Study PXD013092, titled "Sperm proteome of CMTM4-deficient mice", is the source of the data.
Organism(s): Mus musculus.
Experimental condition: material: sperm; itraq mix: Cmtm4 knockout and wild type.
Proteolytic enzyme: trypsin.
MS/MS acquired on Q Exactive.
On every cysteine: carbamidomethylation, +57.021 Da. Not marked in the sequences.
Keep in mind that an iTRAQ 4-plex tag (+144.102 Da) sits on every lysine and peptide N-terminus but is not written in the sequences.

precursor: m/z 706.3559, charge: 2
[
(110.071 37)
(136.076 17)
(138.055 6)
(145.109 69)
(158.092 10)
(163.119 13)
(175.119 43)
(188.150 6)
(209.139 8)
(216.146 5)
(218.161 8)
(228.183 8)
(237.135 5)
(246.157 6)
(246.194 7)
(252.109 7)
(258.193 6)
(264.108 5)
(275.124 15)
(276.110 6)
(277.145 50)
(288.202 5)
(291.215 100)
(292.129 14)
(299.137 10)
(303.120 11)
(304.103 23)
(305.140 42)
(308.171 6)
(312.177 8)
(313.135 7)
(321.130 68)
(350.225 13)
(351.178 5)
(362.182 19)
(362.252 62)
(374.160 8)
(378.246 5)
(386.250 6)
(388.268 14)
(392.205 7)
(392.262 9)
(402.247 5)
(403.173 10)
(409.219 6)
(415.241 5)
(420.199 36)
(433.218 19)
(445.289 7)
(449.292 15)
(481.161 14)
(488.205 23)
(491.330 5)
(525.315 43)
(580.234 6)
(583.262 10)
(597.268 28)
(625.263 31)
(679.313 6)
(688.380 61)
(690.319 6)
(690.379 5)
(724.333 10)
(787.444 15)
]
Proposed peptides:
- CS[-18.0106]NHVYYAK	90%
Matched intensity: 65%
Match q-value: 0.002
Protein match: Acrosin-binding protein (Acrbp, Q3V140)
Location: 110-118
Observed mass: 1410.697 Da
Order not shown by the fragments: none
Fragment ions:
[
(110.071 37) immonium H
(136.076 17) immonium Y
(138.055 6) n/a
(145.109 69) intact tag
(158.092 10) n/a
(163.119 13) n/a
(175.119 43) n/a
(188.150 6) n/a
(209.139 8) internal-HV-CO
(216.146 5) n/a
(218.161 8) n/a
(228.183 8) n/a
(237.135 5) internal-HV
(246.157 6) n/a
(246.194 7) n/a
(252.109 7) internal-NH
(258.193 6) n/a
(264.108 5) n/a
(275.124 15) n/a
(276.110 6) n/a
(277.145 50) a1
(288.202 5) n/a
(291.215 100) y1
(292.129 14) n/a
(299.137 10) n/a
(303.120 11) internal-S[-18.0106]NH-H2O
(304.103 23) n/a
(305.140 42) b1
(308.171 6) n/a
(312.177 8) n/a
(313.135 7) b4²⁺
(321.130 68) internal-S[-18.0106]NH
(350.225 13) n/a
(351.178 5) internal-NHV
(362.182 19) n/a
(362.252 62) y2
(374.160 8) b2
(378.246 5) n/a
(386.250 6) n/a
(388.268 14) n/a
(392.205 7) n/a
(392.262 9) n/a
(402.247 5) n/a
(403.173 10) n/a
(409.219 6) n/a
(415.241 5) n/a
(420.199 36) internal-S[-18.0106]NHV
(433.218 19) n/a
(445.289 7) n/a
(449.292 15) n/a
(481.161 14) n/a
(488.205 23) b3
(491.330 5) n/a
(525.315 43) y3
(580.234 6) n/a
(583.262 10) n/a
(597.268 28) a4
(625.263 31) b4
(679.313 6) n/a
(688.380 61) y4
(690.319 6) n/a
(690.379 5) n/a
(724.333 10) b5
(787.444 15) y5
]